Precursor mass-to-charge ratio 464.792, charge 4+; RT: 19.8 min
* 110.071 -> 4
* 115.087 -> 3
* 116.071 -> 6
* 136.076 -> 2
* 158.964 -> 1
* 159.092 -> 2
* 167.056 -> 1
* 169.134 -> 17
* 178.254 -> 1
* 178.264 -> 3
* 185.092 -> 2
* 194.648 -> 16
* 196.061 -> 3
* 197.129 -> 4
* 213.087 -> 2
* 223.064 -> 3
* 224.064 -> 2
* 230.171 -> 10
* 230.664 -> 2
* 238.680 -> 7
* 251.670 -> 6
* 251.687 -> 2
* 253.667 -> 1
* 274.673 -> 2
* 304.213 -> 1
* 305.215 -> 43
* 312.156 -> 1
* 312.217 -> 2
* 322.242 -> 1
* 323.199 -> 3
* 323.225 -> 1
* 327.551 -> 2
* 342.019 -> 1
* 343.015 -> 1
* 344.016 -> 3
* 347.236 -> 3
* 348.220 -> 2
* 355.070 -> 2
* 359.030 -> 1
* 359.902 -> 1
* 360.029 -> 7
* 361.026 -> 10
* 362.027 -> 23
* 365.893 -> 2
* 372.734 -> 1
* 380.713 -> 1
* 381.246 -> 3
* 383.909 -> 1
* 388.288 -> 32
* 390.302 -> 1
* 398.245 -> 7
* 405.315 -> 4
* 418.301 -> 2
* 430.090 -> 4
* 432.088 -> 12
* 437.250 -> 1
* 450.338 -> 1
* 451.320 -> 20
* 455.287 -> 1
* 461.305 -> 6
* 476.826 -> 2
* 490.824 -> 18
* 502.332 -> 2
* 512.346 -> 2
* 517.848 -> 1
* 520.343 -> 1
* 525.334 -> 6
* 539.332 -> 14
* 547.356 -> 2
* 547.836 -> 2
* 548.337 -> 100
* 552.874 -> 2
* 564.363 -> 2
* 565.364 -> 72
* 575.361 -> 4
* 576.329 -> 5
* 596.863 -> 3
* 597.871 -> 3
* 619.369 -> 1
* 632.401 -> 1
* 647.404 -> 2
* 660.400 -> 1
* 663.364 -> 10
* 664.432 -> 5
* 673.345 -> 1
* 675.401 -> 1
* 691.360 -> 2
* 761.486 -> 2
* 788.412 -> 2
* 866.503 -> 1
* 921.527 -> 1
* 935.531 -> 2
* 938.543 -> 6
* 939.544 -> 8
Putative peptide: K(+304.21)DK(+304.21)DPVNK(+304.21), 0.60 / (+304.21)-KDK(+304.21)DPVNK(+304.21), 0.20
Same sequence; the site is what is uncertain.
Neutral mass: 1855.139 Da
Ion assignments for the leading candidate: 169.134 is int. PV-CO; 185.092 is int. DP-CO; 197.129 is int. PV; 213.087 is int. DP; 274.673 is b2++; 305.215 is tag ion; 312.156 is int. DPV; 327.551 is b3+++; 365.893 is b4+++; 372.734 is y4-NH3++; 381.246 is y4++; 398.245 is b5+++; 405.315 is a1+; 451.320 is y1+; 490.824 is b3++; 520.343 is a2+; 539.332 is b4-H2O++; 547.356 is y2-H2O+; 548.337 is b2+; 565.364 is y2+; 596.863 is b5++; 647.404 is y3-NH3+; 663.364 is int. DK(+304.21)D; 664.432 is y3+; 761.486 is y4+

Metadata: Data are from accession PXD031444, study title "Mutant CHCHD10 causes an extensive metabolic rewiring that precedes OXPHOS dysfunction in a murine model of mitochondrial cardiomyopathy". The sample is from Mus musculus. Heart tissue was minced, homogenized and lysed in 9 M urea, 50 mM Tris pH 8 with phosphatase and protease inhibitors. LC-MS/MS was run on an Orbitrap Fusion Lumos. Sample conditions: material: heart. The digestion used trypsin. Which instrument and fragmentation? Orbitrap Fusion Lumos and HCD.